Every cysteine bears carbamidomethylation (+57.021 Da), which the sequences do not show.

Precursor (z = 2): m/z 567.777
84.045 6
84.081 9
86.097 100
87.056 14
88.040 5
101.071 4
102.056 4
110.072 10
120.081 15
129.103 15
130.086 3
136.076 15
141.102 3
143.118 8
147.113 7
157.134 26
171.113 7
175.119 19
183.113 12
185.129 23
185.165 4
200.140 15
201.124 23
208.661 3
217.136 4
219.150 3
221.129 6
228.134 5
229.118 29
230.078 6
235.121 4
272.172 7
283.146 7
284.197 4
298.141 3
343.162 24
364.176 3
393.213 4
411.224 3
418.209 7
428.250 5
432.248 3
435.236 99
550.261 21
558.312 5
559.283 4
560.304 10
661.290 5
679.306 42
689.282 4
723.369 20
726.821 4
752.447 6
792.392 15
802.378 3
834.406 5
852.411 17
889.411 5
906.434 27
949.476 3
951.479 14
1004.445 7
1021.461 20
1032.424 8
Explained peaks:
y1 +R	175.12
y3 +PY	435.24
y4 +D	550.26
y5 +E	679.31
y6 +L	792.39
y7 +N	906.43
y8 +D	1021.46
b2 +LD	229.12
b3 +N	343.16
y3-17	418.21
y5-18	661.29
y7-17	889.41
a2	201.12
internal NL-28	200.14
internal NL	228.13
internal DN	230.08
immonium E-18	84.05
immonium L/I	86.10
immonium N	87.06
immonium D	88.04
immonium E	102.06
immonium Y	136.08
Potential peptides:
1) LDNLEDPYR	confident, 99%
PTMs: none
Chemical formula: C49H75N13O18
Calculated monoisotopic mass: 1133.5353 Da
Cleavages seen: 7 of 8
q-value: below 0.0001
Observed mass: 1133.539 Da
Order not fixed by the main ion series: P7-Y8

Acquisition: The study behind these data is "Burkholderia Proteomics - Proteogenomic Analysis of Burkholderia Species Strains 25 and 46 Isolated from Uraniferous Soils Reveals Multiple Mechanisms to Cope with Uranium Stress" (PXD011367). This one is from Burkholderia sp. H5.7(2011). Proteins were digested with trypsin. The mass spectrometer used for acquisition was Q Exactive.